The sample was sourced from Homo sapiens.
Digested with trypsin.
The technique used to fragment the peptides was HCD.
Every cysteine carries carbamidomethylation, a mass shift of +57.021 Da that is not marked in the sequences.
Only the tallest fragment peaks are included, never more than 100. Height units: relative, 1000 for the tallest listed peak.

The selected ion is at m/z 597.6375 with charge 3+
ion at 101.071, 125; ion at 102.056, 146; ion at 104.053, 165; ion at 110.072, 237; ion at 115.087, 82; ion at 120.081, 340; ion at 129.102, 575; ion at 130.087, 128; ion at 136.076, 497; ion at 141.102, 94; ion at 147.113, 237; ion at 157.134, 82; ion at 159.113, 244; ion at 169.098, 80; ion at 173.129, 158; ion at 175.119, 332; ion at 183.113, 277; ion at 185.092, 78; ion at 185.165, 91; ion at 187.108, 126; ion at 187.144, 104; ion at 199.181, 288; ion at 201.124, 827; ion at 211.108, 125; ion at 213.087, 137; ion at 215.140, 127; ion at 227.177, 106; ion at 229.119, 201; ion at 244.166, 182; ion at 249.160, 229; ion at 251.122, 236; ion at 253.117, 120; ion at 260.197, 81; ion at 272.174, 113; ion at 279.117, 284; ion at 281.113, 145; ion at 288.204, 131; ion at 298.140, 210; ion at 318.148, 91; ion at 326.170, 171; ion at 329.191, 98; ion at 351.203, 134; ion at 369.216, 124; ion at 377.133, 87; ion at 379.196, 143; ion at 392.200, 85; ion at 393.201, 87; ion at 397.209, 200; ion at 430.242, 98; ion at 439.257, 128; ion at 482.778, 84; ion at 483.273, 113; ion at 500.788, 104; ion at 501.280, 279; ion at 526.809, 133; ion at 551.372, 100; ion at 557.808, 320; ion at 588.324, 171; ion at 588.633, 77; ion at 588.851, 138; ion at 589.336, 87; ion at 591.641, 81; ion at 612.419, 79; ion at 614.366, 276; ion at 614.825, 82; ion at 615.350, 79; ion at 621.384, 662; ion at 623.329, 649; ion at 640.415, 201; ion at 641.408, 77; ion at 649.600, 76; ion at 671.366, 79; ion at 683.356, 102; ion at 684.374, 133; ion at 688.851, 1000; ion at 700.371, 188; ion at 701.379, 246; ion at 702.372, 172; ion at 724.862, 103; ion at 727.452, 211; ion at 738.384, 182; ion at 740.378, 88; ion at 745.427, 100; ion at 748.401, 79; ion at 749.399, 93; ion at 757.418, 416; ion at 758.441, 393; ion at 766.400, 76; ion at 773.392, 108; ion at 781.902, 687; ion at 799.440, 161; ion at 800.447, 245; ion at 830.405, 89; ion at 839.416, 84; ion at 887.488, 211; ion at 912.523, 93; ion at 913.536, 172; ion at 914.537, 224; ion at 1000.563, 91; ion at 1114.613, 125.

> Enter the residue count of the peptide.
Peptide length = 15 residues.

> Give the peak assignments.
a1 = 102.06, immonium M = 104.05, immonium H = 110.07, y1 = 175.12, a2 = 201.12, b2-H2O = 211.11, b2 = 229.12, y2 = 288.20, b3-H2O = 298.14, internal-SVM = 318.15, internal-MMN = 377.13, b4-H2O = 397.21, y8²⁺ = 500.79, y9²⁺ = 557.81, prec-H2O³⁺ = 591.64, y5 = 621.38, y10²⁺ = 623.33, y11²⁺ = 688.85, y12²⁺ = 738.38, y6 = 758.44, y13-NH3²⁺ = 773.39, y13²⁺ = 781.90, y7 = 887.49, y8 = 1000.56, y9 = 1114.61

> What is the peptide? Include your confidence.
EVSVMMNLEHPHVLR 99%

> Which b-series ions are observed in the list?
b2.